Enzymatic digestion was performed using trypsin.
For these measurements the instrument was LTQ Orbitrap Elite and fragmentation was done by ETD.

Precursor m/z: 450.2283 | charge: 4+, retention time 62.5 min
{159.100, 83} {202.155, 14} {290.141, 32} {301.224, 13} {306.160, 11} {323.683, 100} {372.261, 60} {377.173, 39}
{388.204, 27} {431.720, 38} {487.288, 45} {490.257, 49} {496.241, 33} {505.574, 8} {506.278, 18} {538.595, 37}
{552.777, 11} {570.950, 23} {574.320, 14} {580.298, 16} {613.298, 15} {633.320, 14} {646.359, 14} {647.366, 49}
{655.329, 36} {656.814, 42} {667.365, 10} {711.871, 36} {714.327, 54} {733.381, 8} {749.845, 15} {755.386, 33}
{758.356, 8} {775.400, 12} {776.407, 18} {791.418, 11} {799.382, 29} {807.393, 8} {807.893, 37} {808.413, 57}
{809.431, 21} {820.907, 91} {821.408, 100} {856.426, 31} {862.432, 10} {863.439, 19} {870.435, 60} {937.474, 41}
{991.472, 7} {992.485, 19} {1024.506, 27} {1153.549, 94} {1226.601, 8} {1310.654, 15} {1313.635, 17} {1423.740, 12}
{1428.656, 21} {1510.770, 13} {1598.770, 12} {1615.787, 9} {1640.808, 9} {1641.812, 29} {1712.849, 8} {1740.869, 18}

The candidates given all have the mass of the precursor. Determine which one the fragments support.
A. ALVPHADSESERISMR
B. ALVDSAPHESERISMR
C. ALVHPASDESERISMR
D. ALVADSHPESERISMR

D
Count of matched c and z ions: 25 for A, 27 for B, 25 for C and 31 for D.

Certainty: very high
Fragment annotation:
ion	m/z
z1	159.100
c2	202.155
z2	290.141
c3	301.224
y2	306.160
z5++	323.683
c4	372.261
z3	377.173
z6++	388.204
z7++	431.720
c5	487.288
z4	490.257
z8++	496.241
y4	506.278
z15+++	570.950
c6	574.320
z10++	613.298
z5	646.359
z5+H	647.366
c12++	655.329
z11++	656.814
c13++	711.871
z12++	714.327
z13++	749.845
c14++	755.386
z6	775.400
z6+H	776.407
y6	791.418
z14++	799.382
c15++	820.907
c15++ M+1	821.408
z7	862.432
z7+H	863.439
c9	937.474
z8	991.472
z8+H	992.485
c10	1024.506
c11	1153.549
z10+H	1226.601
z11+H	1313.635
z12+H	1428.656
z14+H	1598.770
c15	1640.808